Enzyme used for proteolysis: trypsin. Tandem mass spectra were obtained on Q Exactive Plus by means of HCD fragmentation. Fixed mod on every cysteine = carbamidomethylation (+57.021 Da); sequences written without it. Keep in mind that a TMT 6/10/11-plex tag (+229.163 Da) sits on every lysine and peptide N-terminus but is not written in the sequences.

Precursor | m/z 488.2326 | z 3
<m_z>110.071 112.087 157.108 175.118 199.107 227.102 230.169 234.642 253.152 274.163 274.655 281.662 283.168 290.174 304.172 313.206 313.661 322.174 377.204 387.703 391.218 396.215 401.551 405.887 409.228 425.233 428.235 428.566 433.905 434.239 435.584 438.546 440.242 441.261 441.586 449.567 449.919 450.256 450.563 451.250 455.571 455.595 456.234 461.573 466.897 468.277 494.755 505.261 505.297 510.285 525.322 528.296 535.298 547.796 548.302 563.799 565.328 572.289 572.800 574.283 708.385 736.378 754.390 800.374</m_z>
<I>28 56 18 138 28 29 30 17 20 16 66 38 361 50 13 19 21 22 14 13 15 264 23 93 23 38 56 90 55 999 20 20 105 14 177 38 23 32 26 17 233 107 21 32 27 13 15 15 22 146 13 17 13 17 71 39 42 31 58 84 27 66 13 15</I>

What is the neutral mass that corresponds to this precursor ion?
With 1.00728 as the proton mass, (m/z − 1.00728) × 3 = 1461.676 Da.

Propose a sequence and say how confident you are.
M[+15.9949]QS[+79.9663]PEPHRR 99%

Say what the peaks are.
283.168	y4^2
396.215	y6^2
455.571	parent-H3PO4^3
175.118	y1
574.283	b3-H3PO4
548.302	y4-NH3
274.655	y4-NH3^2
112.087	immonium R-NH3
565.328	y4
230.169	cleaved tag
110.071	immonium H
466.897	parent-CH4SO^3
313.206	y2-H2O
157.108	y1-H2O
234.642	y3^2
451.250	y3-NH3
505.261	b2
391.218	int PHR
800.374	b5-H3PO4
494.755	y8-H3PO4^2
377.204	b1
441.261	b2-CH4SO
387.703	y6-NH3^2
468.277	y3

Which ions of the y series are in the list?
y1, y3, y4 and y6.

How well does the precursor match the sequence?
theoretical_mz=488.2323; error=+0.6 ppm.

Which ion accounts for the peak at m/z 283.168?
Ion y4^2 is the peak at m/z 283.168: the last 4 residues (PHRR), charge 2+.

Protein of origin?
Pre-mRNA-splicing factor 38A (prpf38a, Q6DHU4), residues 207 to 215.